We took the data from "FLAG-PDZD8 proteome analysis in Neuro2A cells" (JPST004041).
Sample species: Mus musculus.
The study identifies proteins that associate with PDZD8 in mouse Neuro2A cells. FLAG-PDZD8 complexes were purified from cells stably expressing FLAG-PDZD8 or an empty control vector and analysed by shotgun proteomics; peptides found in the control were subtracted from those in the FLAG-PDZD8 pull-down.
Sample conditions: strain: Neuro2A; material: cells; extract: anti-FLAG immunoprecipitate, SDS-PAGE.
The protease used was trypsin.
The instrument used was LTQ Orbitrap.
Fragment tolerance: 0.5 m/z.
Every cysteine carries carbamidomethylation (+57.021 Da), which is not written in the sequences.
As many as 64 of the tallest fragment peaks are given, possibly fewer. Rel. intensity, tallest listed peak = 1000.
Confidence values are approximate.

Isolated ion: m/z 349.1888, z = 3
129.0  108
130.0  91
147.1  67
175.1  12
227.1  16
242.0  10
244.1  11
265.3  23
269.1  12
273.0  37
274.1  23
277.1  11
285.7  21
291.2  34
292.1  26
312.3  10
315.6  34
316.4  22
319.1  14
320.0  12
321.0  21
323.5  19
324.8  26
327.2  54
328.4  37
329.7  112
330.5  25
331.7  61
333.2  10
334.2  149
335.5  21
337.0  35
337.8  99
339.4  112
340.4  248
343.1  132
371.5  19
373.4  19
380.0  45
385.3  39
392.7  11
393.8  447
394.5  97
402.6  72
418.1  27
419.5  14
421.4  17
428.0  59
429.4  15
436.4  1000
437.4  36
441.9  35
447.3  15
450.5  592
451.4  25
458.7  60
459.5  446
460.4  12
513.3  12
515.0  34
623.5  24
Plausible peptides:
- EEEIERLK | low
- EEELERLK | low
Mass alone cannot separate the I and L versions.
Assigned peaks (best match): 147.1 = y1; 329.7 = y5(2+); 394.5 = y6(2+); 393.8 = b6(2+); 450.5 = b7(2+); 129.0 = y1-H2O